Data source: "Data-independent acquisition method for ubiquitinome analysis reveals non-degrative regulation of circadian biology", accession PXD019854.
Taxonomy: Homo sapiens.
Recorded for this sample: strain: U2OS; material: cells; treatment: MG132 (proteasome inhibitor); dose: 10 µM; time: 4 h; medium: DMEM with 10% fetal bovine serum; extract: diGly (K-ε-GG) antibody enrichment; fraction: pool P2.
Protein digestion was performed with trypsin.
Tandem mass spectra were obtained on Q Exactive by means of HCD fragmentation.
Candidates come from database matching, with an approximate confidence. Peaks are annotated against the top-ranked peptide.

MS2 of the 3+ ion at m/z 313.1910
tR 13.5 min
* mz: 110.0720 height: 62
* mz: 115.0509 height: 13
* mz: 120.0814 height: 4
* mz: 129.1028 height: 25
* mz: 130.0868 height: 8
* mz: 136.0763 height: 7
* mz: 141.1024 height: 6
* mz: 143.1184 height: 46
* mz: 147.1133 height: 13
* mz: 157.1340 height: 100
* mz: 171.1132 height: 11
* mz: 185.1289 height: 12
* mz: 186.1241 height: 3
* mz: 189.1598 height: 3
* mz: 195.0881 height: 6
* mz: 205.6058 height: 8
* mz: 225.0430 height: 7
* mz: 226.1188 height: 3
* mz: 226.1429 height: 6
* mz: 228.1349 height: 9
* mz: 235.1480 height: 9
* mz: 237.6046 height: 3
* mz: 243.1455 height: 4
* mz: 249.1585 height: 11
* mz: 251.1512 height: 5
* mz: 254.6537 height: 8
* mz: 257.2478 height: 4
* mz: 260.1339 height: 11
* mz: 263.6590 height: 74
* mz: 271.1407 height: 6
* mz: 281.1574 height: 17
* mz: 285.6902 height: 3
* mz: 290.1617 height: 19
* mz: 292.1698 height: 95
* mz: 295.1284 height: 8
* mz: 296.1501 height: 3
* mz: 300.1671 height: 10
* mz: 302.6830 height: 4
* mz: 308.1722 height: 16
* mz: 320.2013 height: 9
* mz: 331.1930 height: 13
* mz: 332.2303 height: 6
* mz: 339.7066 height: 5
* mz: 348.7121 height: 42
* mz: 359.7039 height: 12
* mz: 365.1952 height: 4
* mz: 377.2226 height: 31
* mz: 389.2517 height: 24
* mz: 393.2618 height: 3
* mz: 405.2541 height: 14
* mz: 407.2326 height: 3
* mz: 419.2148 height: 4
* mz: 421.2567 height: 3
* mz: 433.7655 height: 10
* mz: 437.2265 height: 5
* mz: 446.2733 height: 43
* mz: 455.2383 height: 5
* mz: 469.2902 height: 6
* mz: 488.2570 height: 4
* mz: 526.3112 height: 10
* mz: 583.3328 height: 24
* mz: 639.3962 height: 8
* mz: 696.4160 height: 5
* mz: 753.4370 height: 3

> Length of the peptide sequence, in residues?
Residues: 8.

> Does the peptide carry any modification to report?
Yes, it bears a diglycine remnant of ubiquitin on K7.

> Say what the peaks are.
147.11 is y1 +K, 389.25 is y2 +K[GG], 446.27 is y3 +G, 583.33 is y4 +H, 292.17 is y4²⁺, 696.42 is y5 +L, 348.71 is y5²⁺, 753.44 is y6 +G, 377.22 is y6²⁺, 433.77 is y7²⁺ +L, 185.13 is b2 +AL, 129.10 is y1-H2O, 130.09 is y1-NH3, 157.13 is a2, 143.12 is internal LG-CO, 171.11 is internal LG, 195.09 is internal HG, 251.15 is internal LH, 300.17 is internal GK[GG], 308.17 is internal GLH, 365.20 is internal GLHG, 421.26 is internal LGLH, 437.23 is internal HGK[GG], 110.07 is H immonium

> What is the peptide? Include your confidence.
ALGLHGK[GG]K
Probability: 0.99